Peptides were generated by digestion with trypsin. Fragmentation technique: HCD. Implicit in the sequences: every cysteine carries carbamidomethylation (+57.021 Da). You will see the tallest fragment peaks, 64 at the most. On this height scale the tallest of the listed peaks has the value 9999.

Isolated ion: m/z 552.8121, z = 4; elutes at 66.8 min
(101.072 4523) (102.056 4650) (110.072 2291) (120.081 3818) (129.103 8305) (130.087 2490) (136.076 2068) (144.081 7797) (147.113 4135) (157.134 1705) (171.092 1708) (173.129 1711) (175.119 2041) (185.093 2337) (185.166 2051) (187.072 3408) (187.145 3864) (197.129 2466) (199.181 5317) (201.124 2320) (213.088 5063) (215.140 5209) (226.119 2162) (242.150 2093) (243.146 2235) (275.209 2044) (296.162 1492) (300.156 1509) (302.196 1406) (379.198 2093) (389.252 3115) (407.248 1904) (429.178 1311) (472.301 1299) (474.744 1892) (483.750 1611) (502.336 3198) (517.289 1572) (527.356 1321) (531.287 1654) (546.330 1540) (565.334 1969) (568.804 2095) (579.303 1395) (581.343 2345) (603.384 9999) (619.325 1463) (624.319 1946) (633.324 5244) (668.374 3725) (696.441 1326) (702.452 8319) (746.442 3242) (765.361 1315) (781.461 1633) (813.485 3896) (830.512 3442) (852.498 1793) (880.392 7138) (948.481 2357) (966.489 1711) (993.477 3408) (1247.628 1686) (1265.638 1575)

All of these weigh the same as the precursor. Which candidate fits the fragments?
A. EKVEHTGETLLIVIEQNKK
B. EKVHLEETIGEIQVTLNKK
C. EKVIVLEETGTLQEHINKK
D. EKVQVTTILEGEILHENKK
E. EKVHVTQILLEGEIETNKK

EKVHLEETIGEIQVTLNKK, labeled B.

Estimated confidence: 99%
Matched peaks:
m/z 603.38: y5+
m/z 702.45: y6+
m/z 129.10: y1-H2O+
m/z 633.32: b11++
m/z 215.14: TI internal
m/z 102.06: a1+
m/z 101.07: immonium Q
m/z 147.11: y1+
m/z 813.49: y7-NH3+
m/z 187.15: TI-CO internal
m/z 830.51: y7+
m/z 187.07: GE internal
m/z 502.34: y4+
m/z 389.25: y3+
m/z 130.09: y1-NH3+
m/z 197.13: TI-H2O internal
m/z 948.48: b8-H2O+
m/z 201.12: VT internal
m/z 110.07: immonium H
m/z 243.15: NK internal
m/z 568.80: b10++
m/z 242.15: IQ internal
m/z 275.21: y2+
m/z 565.33: y10++
m/z 624.32: b11-H2O++
m/z 407.25: y7-NH3++
m/z 474.74: b8-H2O++
m/z 173.13: VT-CO internal
m/z 966.49: b8+
m/z 1247.63: b11-H2O+
m/z 531.29: b9-H2O++
m/z 483.75: b8++
m/z 1265.64: b11+
m/z 300.16: IGE internal
m/z 302.20: y5++
m/z 472.30: y8++